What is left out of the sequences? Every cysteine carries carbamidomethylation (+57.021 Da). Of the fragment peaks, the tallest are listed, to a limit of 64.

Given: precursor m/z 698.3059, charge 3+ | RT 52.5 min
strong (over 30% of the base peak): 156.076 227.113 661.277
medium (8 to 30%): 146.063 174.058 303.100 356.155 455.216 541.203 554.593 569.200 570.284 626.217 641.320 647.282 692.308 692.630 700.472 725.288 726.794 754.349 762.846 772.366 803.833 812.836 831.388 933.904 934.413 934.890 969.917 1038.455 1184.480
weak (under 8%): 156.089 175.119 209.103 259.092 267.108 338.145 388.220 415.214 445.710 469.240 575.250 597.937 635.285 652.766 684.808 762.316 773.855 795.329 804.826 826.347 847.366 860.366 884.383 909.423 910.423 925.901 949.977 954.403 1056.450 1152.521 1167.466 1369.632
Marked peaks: y1 +H = 156.076 | y2 +A = 227.113 | y3 +E = 356.155 | y4 +I = 469.240 | y5 +T = 570.284 | y6 +A = 641.320 | y7 +M = 772.366 | y8 +H = 909.423 | y8 2+ = 455.216 | y9 +E = 1038.455 | y12 2+ +TQT = 684.808 | y14 2+ +GV = 762.846 | y15 2+ +H = 831.388 | y15 3+ = 554.593 | b1 +[Acetyl]-M = 174.058 | b2 +E = 303.100 | b4 +EH = 569.200 | b5 +G = 626.217 | b6 +V = 725.288 | b7 +T = 826.347 | b8 +Q = 954.403 | b10 +TE = 1184.480 | b11 2+ +H = 661.277 | b12 2+ +M = 726.794 | b13 2+ +A = 762.316 | b14 2+ +T = 812.836 | b16 2+ +IE = 933.904 | y2-H2O = 209.103 | y3-H2O = 338.145 | y7-H2O = 754.349 | b10-NH3 = 1167.466 | b11-NH3 2+ = 652.766 | b14-H2O 2+ = 803.833 | b15-H2O 2+ = 860.366 | a1 = 146.063 | a4 = 541.203 | parent-H2O 3+ = 692.308 | parent-NH3 3+ = 692.630 | int(EE) = 259.092 | int(EH) = 267.108 | int(ATIE) = 415.214 | b16 2+ isotope = 934.413
Top hit: [Acetyl]-MEEHGVTQTEHMATIEAH
Estimated probability: 0.99
Lower-ranked matches: -
Mods: acetylation on the N-terminus
Formula: C86H133N25O32S2
Monoisotopic mass: 2091.8990 Da
Mass error: -1.5 ppm
Explained intensity: 83%
Bonds covered: 17 of 17
Neutral mass: 2091.896 Da
Residues whose order the peaks leave open: none

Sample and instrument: Biological source: Homo sapiens. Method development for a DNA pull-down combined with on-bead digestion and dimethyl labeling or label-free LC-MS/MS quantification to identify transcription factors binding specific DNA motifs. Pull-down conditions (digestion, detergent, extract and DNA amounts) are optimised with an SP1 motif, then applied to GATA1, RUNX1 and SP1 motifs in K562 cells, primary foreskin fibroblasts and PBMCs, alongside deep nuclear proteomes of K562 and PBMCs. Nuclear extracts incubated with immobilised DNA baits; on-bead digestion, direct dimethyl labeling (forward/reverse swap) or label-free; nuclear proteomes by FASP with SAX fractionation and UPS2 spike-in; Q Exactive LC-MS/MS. Sample details: strain: K562; treatment: none (nuclear proteome); extract: nuclear extract, FASP digest; method: label-free, SAX fractionation; fraction: SAX pH 4. Fragmented by HCD.